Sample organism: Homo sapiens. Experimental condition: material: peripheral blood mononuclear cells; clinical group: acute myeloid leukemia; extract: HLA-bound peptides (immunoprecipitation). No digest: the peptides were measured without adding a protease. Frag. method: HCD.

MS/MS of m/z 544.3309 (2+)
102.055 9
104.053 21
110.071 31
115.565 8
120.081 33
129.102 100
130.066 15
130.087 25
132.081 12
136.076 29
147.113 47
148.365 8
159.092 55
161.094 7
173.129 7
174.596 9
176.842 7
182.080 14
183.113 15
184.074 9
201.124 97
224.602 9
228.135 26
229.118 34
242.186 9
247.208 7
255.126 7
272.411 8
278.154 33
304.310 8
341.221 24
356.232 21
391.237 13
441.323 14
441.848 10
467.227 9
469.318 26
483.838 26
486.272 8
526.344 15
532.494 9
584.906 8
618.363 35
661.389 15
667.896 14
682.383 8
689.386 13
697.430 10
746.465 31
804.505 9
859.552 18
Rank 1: EVLKGGLLMK
Conf.: high, 99%
Competing matches: none close
Calculated mass: 1086.6471 Da; Explained intensity: 52%; Bond coverage: 6 of 9; From protein: Mitogen-activated protein kinase kinase kinase 4 (MAP3K4, Q9Y6R4); Position in protein: 657-666; Organism: Homo sapiens; Order not shown by the fragments: E1-V2, G5-L7
Interpreted peaks:
m/z 147.11: y1
m/z 278.15: y2
m/z 391.24: y3
m/z 618.36: y6
m/z 746.47: y7
m/z 859.55: y8
m/z 229.12: b2
m/z 697.43: b7
m/z 129.10: y1-H2O
m/z 130.09: y1-NH3
m/z 102.06: a1
m/z 201.12: a2
m/z 228.14: internal GGL
m/z 341.22: internal GGLL
m/z 356.23: internal LKGG
m/z 104.05: imm M